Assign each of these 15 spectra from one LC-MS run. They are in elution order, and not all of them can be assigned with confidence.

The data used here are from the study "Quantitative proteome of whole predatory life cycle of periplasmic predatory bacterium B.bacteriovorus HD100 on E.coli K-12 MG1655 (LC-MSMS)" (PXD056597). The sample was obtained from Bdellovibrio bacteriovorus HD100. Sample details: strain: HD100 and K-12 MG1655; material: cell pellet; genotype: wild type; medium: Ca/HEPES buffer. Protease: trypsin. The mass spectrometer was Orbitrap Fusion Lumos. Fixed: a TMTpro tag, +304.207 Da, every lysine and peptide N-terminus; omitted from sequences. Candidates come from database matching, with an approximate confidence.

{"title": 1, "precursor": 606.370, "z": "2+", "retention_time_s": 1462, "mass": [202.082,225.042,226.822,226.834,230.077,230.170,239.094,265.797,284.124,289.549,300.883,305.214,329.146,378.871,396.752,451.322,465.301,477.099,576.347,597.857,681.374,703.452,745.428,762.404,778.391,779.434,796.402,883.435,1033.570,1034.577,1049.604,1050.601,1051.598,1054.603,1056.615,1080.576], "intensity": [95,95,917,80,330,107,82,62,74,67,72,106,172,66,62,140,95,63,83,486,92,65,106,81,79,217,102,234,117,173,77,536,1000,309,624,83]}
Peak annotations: none
Call: no confident match

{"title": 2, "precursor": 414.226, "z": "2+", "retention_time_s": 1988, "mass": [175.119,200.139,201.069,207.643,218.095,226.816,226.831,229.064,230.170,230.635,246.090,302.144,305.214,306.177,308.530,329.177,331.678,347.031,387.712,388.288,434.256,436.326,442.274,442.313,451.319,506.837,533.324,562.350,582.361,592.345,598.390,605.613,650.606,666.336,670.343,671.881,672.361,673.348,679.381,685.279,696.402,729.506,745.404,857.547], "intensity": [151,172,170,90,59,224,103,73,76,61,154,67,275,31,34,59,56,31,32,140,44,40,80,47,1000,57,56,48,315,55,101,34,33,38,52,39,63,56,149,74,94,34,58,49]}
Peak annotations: none
Call: unassigned

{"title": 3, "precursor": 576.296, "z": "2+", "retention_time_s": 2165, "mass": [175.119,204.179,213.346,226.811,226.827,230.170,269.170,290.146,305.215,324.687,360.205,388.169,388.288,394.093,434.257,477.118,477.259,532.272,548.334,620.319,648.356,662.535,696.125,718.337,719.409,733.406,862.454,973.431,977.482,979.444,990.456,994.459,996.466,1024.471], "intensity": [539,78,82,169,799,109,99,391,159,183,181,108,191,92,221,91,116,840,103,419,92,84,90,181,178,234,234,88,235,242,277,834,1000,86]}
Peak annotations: y1 175.119; y2 290.146; y4 532.272; y6 718.337; b1 434.257; b3 620.319; b4 733.406; b5 862.454; b6 977.482; whole tag 305.215
Call: EADLEDR (fair)

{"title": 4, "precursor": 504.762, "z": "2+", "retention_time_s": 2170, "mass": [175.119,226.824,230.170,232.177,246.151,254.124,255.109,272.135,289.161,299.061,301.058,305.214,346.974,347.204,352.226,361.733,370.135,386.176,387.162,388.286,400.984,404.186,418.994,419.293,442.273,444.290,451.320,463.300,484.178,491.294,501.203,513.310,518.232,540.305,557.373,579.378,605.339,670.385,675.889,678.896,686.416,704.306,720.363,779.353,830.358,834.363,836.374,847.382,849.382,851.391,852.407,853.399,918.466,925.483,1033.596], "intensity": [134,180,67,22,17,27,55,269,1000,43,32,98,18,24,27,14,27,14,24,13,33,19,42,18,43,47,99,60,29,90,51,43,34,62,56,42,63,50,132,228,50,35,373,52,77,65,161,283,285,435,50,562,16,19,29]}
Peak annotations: none
Call: no confident match

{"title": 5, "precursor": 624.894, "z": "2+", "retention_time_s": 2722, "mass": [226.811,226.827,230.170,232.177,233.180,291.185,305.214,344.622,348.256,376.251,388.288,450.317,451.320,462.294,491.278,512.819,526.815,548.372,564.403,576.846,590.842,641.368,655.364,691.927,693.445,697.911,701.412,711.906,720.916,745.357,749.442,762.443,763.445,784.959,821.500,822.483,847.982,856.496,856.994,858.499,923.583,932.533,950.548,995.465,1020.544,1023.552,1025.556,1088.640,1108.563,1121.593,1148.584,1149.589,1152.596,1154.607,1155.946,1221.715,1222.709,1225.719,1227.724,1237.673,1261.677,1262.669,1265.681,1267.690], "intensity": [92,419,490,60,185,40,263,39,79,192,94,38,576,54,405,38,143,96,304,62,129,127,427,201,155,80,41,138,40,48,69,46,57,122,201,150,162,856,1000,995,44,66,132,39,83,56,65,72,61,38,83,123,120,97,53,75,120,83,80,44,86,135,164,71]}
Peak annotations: none
Call: unknown

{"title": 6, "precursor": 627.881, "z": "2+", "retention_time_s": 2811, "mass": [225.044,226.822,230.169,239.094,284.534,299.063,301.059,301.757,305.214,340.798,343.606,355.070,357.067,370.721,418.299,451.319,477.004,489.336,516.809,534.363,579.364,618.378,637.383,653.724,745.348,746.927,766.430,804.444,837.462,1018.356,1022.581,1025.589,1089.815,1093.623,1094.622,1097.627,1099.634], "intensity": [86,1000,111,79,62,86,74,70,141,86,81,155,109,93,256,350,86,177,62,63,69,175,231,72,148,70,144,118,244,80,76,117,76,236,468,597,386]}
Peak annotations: none
Call: unassigned

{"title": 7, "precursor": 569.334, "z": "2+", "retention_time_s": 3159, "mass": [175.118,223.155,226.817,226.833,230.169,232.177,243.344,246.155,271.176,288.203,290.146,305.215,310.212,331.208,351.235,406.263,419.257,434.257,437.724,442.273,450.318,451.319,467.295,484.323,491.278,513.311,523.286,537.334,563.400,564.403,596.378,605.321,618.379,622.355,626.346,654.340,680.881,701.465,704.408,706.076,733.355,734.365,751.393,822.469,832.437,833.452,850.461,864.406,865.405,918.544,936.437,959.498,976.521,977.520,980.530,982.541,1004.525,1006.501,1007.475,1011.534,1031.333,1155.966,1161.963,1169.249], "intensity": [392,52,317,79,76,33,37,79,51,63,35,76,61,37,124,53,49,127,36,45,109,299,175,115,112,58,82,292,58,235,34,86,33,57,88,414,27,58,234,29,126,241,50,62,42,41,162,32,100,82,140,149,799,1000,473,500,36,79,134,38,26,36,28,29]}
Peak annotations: y1 175.118; y2 288.203; y4 484.323; y6 704.408; b1 434.257; b2 491.278; b3 654.340; b4 751.393; b5 850.461; y2-NH3 271.176; y4-NH3 467.295; a1 406.263; a3 626.346; a5 822.469; int(PVL) 310.212; whole tag 305.215
Call: EGYPVLR (good)
Chemical formula: C46[13C]7H85N11[15N]2O14; Theoretical neutral mass: 1136.6514 Da
Probably co-isolated: NADEMAAHLK, charge 3, m/z 569.99; its peaks: y1 451.319; y2 564.403; b3 605.321; y3 701.465; b4 734.365; b5 865.405; b6 936.437; b7 1007.475

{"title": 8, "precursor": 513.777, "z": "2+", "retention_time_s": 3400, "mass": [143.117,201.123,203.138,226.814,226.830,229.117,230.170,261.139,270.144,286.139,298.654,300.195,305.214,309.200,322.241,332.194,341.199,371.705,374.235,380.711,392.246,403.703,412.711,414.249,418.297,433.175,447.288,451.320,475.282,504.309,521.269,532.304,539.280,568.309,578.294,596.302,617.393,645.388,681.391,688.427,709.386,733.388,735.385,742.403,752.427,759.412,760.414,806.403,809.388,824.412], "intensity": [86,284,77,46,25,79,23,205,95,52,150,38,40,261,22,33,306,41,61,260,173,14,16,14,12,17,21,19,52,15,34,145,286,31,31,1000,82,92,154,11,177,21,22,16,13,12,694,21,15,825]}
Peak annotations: y2 203.138; b1 392.246; b2 539.280; b3 596.302; b4 709.386; b5 824.412; b2-CH4SO 475.282; b2-H2O 521.269; b3-CH4SO 532.304; b3-H2O 578.294; b4-CH4SO 645.388; b5-CH4SO 760.414; b5-H2O 806.403; a3 568.309; a4 681.391; int(ID-CO) 201.123; int(ID) 229.117; int(GID) 286.139; int(M(+15.99)GID) 433.175; whole tag 305.214
Call: SM(+15.99)GIDIA (fair)

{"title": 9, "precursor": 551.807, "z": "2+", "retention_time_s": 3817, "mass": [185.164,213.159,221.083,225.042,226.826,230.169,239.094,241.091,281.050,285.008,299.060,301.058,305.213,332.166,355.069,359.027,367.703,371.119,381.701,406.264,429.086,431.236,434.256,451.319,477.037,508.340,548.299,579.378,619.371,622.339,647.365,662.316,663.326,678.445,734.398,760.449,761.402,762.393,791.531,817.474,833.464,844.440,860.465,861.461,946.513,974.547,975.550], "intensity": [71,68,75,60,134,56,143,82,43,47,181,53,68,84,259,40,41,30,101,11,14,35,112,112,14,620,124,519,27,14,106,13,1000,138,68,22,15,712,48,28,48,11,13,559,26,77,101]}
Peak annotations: none
Call: not identified
A peptide near this m/z would explain some peaks: ENDVVLVAGK, charge 3, m/z 551.33; its peaks: y1 451.319; y2 508.340; b2 548.299; y3 579.378; b3 663.326; y4 678.445; b4 762.393; y5 791.531; b5 861.461; b6 974.547

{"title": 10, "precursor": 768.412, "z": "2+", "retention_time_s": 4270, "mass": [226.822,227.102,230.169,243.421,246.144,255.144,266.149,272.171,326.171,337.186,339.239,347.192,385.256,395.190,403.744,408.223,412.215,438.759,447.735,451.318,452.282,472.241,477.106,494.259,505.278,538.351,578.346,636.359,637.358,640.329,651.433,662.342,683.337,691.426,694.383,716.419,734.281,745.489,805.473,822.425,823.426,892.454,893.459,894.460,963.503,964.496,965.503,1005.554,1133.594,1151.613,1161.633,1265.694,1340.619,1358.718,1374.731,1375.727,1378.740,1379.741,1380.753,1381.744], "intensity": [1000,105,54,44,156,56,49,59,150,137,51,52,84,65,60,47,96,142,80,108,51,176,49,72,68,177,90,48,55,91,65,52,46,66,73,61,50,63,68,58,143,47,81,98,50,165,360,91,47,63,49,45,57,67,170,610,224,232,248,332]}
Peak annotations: none
Call: none found

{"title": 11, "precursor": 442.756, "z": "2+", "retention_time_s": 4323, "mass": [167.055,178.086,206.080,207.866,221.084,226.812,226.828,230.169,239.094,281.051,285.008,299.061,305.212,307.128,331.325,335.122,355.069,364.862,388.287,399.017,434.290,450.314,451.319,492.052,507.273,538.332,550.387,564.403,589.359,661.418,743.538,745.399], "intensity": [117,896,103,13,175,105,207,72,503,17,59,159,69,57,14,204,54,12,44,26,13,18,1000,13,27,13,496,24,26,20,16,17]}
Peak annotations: none
Call: not identified

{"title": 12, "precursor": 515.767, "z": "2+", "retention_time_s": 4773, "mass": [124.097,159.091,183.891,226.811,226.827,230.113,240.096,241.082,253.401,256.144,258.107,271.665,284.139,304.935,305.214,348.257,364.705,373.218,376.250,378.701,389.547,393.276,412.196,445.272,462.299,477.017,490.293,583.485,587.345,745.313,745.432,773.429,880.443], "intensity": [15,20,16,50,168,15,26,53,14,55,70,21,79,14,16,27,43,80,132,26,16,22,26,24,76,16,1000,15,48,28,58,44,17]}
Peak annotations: none
Call: none found

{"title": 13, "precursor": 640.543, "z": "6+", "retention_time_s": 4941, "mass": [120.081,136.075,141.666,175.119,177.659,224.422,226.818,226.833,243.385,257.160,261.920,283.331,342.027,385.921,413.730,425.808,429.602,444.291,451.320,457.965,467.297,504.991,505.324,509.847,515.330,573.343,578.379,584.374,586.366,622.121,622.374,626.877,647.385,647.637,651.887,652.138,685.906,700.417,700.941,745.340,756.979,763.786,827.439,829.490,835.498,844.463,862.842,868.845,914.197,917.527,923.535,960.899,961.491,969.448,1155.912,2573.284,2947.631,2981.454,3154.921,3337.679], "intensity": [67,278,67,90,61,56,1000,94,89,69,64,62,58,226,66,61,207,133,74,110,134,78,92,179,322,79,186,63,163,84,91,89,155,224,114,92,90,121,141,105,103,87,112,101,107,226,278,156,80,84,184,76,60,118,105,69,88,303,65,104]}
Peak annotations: none
Call: unknown

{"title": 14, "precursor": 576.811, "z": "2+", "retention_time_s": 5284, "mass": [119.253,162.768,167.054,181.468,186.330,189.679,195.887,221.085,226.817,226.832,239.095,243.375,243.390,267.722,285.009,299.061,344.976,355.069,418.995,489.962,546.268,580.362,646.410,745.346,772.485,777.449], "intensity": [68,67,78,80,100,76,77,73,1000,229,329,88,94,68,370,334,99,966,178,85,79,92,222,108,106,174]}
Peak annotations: none
Call: none found

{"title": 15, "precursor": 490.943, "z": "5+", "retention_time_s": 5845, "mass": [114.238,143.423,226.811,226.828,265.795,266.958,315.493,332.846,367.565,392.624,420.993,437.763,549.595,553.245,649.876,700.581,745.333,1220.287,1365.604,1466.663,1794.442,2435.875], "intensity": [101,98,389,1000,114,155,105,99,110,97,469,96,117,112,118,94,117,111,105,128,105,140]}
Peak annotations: none
Call: no confident match